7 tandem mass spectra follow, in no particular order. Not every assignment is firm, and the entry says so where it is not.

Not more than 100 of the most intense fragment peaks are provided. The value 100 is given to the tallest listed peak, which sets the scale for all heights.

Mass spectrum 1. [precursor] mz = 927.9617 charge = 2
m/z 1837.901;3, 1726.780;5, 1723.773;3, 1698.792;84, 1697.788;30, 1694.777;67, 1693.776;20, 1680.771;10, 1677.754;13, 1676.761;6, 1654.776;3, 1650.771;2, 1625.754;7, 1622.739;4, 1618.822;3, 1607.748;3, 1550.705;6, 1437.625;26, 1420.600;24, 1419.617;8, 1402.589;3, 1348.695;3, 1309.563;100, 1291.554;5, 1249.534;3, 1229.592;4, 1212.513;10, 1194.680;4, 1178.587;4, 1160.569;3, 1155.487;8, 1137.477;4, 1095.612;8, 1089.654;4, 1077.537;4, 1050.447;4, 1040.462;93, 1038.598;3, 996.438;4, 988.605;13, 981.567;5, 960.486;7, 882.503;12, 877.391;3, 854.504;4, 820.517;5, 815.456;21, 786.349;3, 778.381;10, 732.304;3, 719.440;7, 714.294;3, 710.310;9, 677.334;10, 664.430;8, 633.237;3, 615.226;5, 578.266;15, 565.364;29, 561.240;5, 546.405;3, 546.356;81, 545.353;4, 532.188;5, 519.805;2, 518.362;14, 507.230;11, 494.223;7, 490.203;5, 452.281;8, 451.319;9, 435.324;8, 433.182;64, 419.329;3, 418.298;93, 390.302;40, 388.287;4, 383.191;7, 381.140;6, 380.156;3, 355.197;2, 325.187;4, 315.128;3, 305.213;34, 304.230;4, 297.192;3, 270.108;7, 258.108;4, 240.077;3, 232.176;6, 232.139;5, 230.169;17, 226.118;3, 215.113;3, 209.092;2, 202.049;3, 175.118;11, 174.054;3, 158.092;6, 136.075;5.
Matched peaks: y1 +R (175.12) | y2 +G (232.14) | y4 +GW[+31.9898] (507.23) | y5 +A (578.27) | y6 +V (677.33) | y7 +T (778.38) | y9 +LC[+45.9877] (1040.46) | y10 +D (1155.49) | y11 +G (1212.51) | y12 +P (1309.56) | y13 +Q (1437.63) | b1 +[+304.2071]-L (418.30) | b2 +Q (546.36) | b5 +PGD (815.46) | b7 +LC[+45.9877] (1077.54) | b8 +T (1178.59) | b10 +VA (1348.70) | y1-NH3 (158.09) | y2-NH3 (215.11) | y3-NH3 (433.18) | y4-NH3 (490.20) | y5-NH3 (561.24) | y10-H2O (1137.48) | y12-H2O (1291.55) | y13-H2O (1419.62) | y13-NH3 (1420.60) | y13-H2O 2+ (710.31) | b8-H2O (1160.57) | a1 (390.30) | a2 (518.36) | internal QP (226.12) | internal PGD (270.11) | internal PGDL (383.19) | internal PGDLC[+45.9877] (532.19) | internal PGDLC[+45.9877]T (633.24) | cleaved tag (305.21)
What it could be:
1. [+304.2071]-LQPGDLC[+45.9877]TVAGW[+31.9898]GR | 40%
Precursor neutral mass: 1853.909 Da

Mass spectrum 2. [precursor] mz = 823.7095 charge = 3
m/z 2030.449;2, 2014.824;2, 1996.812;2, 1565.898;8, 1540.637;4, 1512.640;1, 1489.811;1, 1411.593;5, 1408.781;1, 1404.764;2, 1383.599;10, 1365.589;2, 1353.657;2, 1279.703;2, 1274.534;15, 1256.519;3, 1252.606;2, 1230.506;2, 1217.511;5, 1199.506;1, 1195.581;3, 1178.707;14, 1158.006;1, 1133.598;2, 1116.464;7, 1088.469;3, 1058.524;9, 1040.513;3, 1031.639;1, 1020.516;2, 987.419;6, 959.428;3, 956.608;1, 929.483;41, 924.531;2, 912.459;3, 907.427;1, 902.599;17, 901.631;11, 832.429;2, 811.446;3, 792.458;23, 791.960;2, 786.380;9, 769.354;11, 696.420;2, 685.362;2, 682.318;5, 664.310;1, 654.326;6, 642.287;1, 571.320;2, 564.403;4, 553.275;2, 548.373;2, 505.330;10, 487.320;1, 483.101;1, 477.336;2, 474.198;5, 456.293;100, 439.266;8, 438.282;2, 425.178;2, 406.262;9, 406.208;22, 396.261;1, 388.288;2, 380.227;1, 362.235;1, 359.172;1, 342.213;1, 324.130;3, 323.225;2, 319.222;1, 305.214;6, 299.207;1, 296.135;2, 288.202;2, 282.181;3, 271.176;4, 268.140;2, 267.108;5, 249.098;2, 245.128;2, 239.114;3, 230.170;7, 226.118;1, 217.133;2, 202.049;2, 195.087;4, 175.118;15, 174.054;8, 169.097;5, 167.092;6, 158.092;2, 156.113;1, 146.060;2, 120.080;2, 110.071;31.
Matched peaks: y1 +R (175.12) | y2 +L (288.20) | y4 +PA (456.29) | y5 +D (571.32) | y6 +N (685.36) | y7 +F (832.43) | y8 +P (929.48) | y9 +E (1058.52) | y10 +H (1195.58) | y11 +G (1252.61) | y12 +T (1353.66) | b1 +[+304.2071]-T (406.26) | b2 +V (505.33) | b3 +C[+45.9877] (654.33) | b4 +D (769.35) | b5 +W[+31.9898] (987.42) | b6 +E (1116.46) | b7 +T (1217.51) | b8 +G (1274.53) | b9 +H (1411.59) | b10 +E (1540.64) | y1-NH3 (158.09) | y2-NH3 (271.18) | y3-NH3 (342.21) | y4-H2O (438.28) | y4-NH3 (439.27) | y8-NH3 (912.46) | y9-H2O (1040.51) | b2-H2O (487.32) | b7-H2O (1199.51) | b8-H2O (1256.52) | b14-NH3 (1996.81) | a2 (477.34) | a5 (959.43) | a6 (1088.47) | a9 (1383.60) | a10 (1512.64) | internal GH-CO (167.09) | internal PA (169.10) | internal GH (195.09) | internal PF-CO (217.13) | internal HE-CO (239.11) | internal PF (245.13) | internal HE-H2O (249.10) | internal HE (267.11) | internal PAL (282.18) | internal TGH (296.14) | internal GHE (324.13) | internal PFN (359.17) | internal ETGH (425.18) | internal PFND (474.20) | internal C[+45.9877]DW[+31.9898] (483.10) | internal PFNDPA (642.29) | imm H (110.07) | imm F (120.08) | cleaved tag (305.21)
What it could be:
1. [+304.2071]-TVC[+45.9877]DW[+31.9898]ETGHEPFNDPALR | 40%
Precursor neutral mass: 2468.107 Da

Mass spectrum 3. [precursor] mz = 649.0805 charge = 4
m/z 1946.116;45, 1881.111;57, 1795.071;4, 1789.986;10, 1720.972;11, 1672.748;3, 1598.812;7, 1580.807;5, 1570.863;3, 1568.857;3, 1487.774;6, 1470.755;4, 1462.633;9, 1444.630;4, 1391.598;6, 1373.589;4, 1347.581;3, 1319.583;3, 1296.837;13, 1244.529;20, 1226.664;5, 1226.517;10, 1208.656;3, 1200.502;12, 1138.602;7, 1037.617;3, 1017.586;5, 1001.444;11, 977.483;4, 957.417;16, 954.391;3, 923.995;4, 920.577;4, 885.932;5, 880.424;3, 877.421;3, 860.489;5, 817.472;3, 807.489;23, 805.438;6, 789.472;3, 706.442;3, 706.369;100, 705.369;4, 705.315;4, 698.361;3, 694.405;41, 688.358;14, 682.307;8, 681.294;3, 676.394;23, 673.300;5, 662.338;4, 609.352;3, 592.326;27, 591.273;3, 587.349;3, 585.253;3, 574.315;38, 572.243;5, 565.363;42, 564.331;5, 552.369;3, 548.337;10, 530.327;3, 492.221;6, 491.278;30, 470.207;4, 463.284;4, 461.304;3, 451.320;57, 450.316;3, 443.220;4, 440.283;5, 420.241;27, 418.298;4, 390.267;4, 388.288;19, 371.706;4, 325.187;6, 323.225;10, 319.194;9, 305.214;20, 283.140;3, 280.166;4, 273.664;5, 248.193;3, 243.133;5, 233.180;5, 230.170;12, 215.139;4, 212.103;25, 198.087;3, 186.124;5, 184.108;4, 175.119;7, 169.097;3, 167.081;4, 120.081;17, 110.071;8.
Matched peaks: y1 +K[+304.2071] (451.32) | y2 +N (565.36) | y3 +E (694.41) | y4 +L (807.49) | y5 +I (920.58) | b1 +[+304.2071]-D (420.24) | b2 +A (491.28) | b3 +T (592.33) | b4 +N (706.37) | b5 +V (805.44) | b7 +GD[+23.9581] (1001.44) | b10 +EGG (1244.53) | b11 +F (1391.60) | b12 +A (1462.63) | y2-NH3 (548.34) | y3-H2O (676.39) | y4-H2O (789.47) | y6-NH3 (1017.59) | y14-H2O 2+ (885.93) | b3-H2O (574.32) | b4-H2O (688.36) | b10-H2O (1226.52) | b11-H2O (1373.59) | b12-H2O (1444.63) | a2 (463.28) | a3 (564.33) | internal AP (169.10) | internal PN-CO (184.11) | internal PN (212.10) | internal LE-CO (215.14) | internal LE (243.13) | internal APN (283.14) | internal PNI (325.19) | imm F (120.08) | cleaved tag (305.21)
What it could be:
1. [+304.2071]-DATNVGDEGGFAPNILENK[+304.2071] + an aluminium ion in place of three protons (+23.958 Da) (site open) | 90%
Protein: Alpha-enolase (Eno1, P17182)
Precursor neutral mass: 2592.293 Da

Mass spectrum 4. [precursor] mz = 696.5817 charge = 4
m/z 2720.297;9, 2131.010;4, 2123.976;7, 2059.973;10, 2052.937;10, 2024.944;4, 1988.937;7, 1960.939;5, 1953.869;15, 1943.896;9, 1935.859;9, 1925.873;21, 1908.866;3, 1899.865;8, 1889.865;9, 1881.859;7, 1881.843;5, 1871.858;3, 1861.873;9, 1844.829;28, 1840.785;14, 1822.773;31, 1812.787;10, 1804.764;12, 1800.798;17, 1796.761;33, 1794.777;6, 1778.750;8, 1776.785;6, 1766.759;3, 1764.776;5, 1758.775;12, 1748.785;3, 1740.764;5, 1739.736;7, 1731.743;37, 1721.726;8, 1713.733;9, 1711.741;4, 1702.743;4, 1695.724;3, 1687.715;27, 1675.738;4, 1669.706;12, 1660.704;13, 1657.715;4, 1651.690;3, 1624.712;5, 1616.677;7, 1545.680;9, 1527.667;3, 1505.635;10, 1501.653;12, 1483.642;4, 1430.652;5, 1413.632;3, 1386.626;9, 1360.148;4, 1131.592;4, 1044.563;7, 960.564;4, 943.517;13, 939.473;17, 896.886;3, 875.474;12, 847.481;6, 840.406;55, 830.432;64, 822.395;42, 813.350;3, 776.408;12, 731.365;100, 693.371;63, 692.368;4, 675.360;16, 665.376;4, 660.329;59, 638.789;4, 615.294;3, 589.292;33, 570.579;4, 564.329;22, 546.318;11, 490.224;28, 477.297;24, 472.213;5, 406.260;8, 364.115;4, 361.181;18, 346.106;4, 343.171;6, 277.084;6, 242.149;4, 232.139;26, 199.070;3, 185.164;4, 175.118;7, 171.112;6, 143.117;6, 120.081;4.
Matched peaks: y1 +R (175.12) | y2 +G (232.14) | y3 +E (361.18) | y4 +E (490.22) | y5 +V (589.29) | y6 +A (660.33) | y7 +A (731.37) | y8 +V (830.43) | y9 +I (943.52) | y10 +T (1044.56) | y11 +S (1131.59) | y14 +D[+37.9469]NF (1545.68) | y15 +D (1660.70) | y16 +A (1731.74) | y17 +L (1844.83) | y18 +V (1943.90) | b1 +[+304.2071]-T (406.26) | b2 +A (477.30) | b3 +S (564.33) | b4 +E (693.37) | b5 +M[+15.9949] (840.41) | b6 +V (939.47) | b11 (1505.64) | b13 +FS (1739.74) | b14 +T (1840.79) | b15 +I (1953.87) | b16 +V (2052.94) | b17 +A (2123.98) | y3-H2O (343.17) | y4-H2O (472.21) | y14-H2O (1527.67) | y16-H2O (1713.73) | y18-H2O (1925.87) | b3-H2O (546.32) | b4-H2O (675.36) | b5-CH4SO (776.41) | b5-H2O (822.40) | b6-CH4SO (875.47) | b13-CH4SO (1675.74) | b13-H2O (1721.73) | b14-CH4SO (1776.79) | b14-H2O (1822.77) | b15-CH4SO (1889.87) | b15-H2O (1935.86) | b16-CH4SO (1988.94) | b17-CH4SO (2059.97) | b18-CH4SO (2131.01) | a4 (665.38) | a13 (1711.74) | a14 (1812.79) | a16 (2024.94) | internal VA-CO (143.12) | internal VA (171.11) | internal VAA (242.15) | internal EM[+15.9949] (277.08) | internal SEM[+15.9949]-H2O (346.11) | internal SEM[+15.9949] (364.12) | imm F (120.08)
What it could be:
1. [+304.2071]-TASEM[+15.9949]VLADDNFSTIVAAVEEGR with a calcium ion in place of two protons (+37.947 Da); the site is not settled | 90%
Precursor neutral mass: 2782.298 Da

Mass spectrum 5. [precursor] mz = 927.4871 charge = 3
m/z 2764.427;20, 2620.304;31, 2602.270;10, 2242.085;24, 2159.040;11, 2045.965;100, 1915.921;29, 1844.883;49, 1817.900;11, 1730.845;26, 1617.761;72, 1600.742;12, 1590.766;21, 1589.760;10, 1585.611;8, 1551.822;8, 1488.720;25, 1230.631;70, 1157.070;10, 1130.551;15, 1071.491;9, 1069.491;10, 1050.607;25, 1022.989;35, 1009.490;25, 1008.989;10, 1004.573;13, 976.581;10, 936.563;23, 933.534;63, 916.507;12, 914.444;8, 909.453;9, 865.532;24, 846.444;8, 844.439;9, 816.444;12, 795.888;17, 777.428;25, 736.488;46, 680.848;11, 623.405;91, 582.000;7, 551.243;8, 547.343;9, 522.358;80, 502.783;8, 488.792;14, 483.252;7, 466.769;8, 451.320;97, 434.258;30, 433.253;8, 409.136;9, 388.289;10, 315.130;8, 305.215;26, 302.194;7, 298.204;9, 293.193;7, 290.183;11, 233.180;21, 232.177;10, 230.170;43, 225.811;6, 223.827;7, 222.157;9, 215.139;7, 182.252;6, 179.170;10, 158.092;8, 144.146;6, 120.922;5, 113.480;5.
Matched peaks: y1 +K[+304.2071] (451.32) | y2 +A (522.36) | y3 +T (623.41) | y4 +L (736.49) | y5 +E (865.53) | y6 +A (936.56) | y7 +N (1050.61) | b1 +[+304.2071]-E (434.26) | b2 +L (547.34) | b4 +TE (777.43) | b5 +R (933.53) | b6 +A (1004.57) | b6 2+ (502.78) | b8 +ED[-18.0106] (1230.63) | b10 +EE (1488.72) | b11 +E (1617.76) | b12 +I (1730.85) | b13 +N (1844.88) | b14 +A (1915.92) | b15 2+ +E (1022.99) | b5-NH3 (916.51) | b11-NH3 (1600.74) | b13-NH3 2+ (914.44) | b17-NH3 (2242.09) | b18-NH3 2+ (1157.07) | a6 (976.58) | a11 (1589.76) | internal LT (215.14) | internal NAE (315.13) | cleaved tag (305.22)
What it could be:
1. [+304.2071]-ELTERAED[-18.0106]EEEINAELTAK[+304.2071] | 45%
2. [+304.2071]-ELTERAE[-18.0106]DEEEINAELTAK[+304.2071] | 30%
3. [+304.2071]-ELTERAEDE[-18.0106]EEINAELTAK[+304.2071] | 5%
4. [+304.2071]-ELTERAEDEE[-18.0106]EINAELTAK[+304.2071] | 5%
The doubt is over which residue is modified.
Protein: Myosin-4 (Myh4, Q5SX39)
Precursor neutral mass: 2779.439 Da

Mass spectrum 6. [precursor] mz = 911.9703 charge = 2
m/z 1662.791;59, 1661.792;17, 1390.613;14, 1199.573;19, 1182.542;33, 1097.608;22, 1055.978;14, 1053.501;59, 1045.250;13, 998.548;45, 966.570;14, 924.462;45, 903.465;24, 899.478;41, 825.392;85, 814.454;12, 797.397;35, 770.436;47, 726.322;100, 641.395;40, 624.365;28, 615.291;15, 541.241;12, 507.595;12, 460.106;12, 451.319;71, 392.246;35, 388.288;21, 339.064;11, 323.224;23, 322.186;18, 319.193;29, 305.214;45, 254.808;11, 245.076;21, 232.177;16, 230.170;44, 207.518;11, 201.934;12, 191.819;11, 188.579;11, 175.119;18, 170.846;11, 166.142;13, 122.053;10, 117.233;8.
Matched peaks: y1 +K[+304.2071] (451.32) | y2 +W[+3.9949] (641.40) | y3 +E (770.44) | y4 +E (899.48) | y5 +V (998.55) | y6 +V (1097.61) | b1 +[+304.2071]-S (392.25) | b2 +C[+45.9877] (541.24) | b4 +GQ (726.32) | b5 +V (825.39) | b6 +V (924.46) | b7 +E (1053.50) | b8 +E (1182.54) | y2-NH3 (624.37) | a5 (797.40) | cleaved tag (305.21)
What it could be:
1. [+304.2071]-SC[+45.9877]GQVVEEW[+3.9949]K[+304.2071] | 40%
Precursor neutral mass: 1821.926 Da

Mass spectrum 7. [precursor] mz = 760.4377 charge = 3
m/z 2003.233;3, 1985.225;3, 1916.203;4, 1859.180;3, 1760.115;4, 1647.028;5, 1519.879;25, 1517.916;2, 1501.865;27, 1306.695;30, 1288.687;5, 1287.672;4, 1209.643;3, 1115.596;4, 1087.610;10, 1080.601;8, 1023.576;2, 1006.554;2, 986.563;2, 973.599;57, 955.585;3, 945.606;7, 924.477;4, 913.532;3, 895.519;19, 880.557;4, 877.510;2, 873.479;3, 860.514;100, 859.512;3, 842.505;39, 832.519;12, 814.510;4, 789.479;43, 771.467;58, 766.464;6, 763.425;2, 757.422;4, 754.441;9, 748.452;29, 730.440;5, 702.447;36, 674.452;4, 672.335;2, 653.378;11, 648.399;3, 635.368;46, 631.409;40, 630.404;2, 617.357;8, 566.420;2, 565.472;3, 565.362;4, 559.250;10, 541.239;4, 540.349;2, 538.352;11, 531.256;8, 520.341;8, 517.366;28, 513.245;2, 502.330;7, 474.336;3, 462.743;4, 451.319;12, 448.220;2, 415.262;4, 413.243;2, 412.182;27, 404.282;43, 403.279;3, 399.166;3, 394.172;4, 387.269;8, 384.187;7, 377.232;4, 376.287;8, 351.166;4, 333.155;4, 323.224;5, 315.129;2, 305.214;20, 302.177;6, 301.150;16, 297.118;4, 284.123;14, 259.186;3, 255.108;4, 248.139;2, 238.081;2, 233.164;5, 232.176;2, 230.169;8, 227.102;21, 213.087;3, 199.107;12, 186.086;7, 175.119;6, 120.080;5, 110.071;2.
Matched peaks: none made
What it could be: not identified
Precursor neutral mass: 2278.291 Da

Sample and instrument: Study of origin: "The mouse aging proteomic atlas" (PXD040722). Species of origin: Mus musculus. Proteins were subjected to digestion with trypsin. MS used: Orbitrap Fusion Lumos.